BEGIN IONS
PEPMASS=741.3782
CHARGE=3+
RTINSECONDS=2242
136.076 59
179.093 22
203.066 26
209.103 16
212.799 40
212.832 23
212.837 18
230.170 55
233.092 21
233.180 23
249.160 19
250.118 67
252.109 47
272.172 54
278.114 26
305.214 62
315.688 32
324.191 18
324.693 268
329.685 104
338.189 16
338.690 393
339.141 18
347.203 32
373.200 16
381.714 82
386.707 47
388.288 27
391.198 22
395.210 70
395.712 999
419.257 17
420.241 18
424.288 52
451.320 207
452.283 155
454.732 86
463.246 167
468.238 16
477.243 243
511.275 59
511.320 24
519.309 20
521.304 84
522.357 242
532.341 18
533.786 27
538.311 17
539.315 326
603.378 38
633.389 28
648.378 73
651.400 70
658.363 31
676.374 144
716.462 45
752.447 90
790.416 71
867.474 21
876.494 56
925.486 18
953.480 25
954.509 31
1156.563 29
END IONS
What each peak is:
  451.320 y1+
  522.357 y2+
  651.400 y3+
  752.447 y4+
  867.474 y5+
  954.509 y6+
  1156.563 y8+
  452.283 b1+
  539.315 b2+
  676.374 b3+
  338.690 b3++
  790.416 b4+
  395.712 b4++
  953.480 b5+
  477.243 b5++
  533.786 b6++
  633.389 y3-H2O+
  521.304 b2-H2O+
  658.363 b3-H2O+
  329.685 b3-H2O++
  386.707 b4-H2O++
  468.238 b5-H2O++
  424.288 a1+
  511.320 a2+
  648.378 a3+
  925.486 a5+
  203.066 SD internal
  250.118 NY-CO internal
  252.109 HN internal
  278.114 NY internal
  339.141 SHN internal
  391.198 NYL internal
  136.076 imm(Y)
  305.214 cleaved tag
Candidate: (tmtpro)-FSHNYLSDSDTEAK(tmtpro)
Probability correct: 0.99
Alternative assignments: none
Elemental formula: C85[13C]14H150N20[15N]4O33; Theoretical neutral mass: 2221.1148 Da; Error: -0.9 ppm; Matched intensity: 74%; Cleavages seen: 12 of 13; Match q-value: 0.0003

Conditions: The sample was sourced from Rattus norvegicus. Conditions of this sample: material: whole brain. Peptides were generated by digestion with trypsin. Which instrument and fragmentation? Orbitrap Fusion and HCD.